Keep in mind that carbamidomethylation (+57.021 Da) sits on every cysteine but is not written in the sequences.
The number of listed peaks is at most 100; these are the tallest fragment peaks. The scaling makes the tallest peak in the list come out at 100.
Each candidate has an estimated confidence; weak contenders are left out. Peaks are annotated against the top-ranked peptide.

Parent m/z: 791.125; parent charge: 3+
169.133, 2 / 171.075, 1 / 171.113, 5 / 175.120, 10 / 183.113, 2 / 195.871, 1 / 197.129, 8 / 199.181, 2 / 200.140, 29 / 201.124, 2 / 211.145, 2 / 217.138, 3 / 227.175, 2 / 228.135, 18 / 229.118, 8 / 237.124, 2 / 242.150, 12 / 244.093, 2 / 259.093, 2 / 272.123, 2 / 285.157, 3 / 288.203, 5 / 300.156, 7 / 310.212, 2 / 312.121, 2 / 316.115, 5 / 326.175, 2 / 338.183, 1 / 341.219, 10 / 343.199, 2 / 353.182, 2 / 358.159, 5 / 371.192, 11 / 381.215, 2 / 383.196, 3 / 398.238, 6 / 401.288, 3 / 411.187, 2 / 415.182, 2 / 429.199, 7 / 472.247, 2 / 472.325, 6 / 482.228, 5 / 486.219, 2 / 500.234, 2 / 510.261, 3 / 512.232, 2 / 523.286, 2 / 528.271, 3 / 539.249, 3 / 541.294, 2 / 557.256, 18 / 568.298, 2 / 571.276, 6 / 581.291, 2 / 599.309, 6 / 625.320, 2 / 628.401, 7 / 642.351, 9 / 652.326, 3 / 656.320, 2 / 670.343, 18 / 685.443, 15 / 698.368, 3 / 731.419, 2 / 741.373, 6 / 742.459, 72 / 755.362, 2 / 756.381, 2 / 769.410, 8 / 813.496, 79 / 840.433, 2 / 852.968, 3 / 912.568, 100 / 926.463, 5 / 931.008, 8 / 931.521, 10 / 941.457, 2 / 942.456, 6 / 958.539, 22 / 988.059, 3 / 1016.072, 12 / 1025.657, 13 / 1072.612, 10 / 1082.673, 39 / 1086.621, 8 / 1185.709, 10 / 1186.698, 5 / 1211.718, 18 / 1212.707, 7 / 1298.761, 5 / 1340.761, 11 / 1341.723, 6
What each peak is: 175.120 y1, 200.140 a2, 228.135 b2, 341.219 b3, 381.215 b4-NH3, 398.238 b4, 731.419 y12++, 852.968 y14++, 931.008 y16++, 958.539 y8, 1016.072 y18++, 1072.612 y19++, 1086.621 y9, 1185.709 y10, 1298.761 y11
Peptide matches:
* NLLGIGVQDYIVKPLTVELMR, probability 99%
Modified residues: none; Intensity explained: 19%; Observed mass: 2370.353 Da

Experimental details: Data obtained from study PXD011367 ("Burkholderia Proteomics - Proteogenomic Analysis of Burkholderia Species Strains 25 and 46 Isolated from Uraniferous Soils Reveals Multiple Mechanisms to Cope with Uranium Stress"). Sample source (organism): Burkholderia sp. H5.7(2011). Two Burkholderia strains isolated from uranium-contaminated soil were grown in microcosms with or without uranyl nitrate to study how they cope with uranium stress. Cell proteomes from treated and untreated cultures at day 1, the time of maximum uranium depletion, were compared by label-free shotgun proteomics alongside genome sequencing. Conditions of this sample: strain: SRS-46; genome: SAMN08567954; material: cells; treatment: untreated (no uranium); dose: 0 µM uranium; time: 1 day; medium: 4 M medium with 0.04% yeast extract. Digest: trypsin. Note that the instrument was Q Exactive.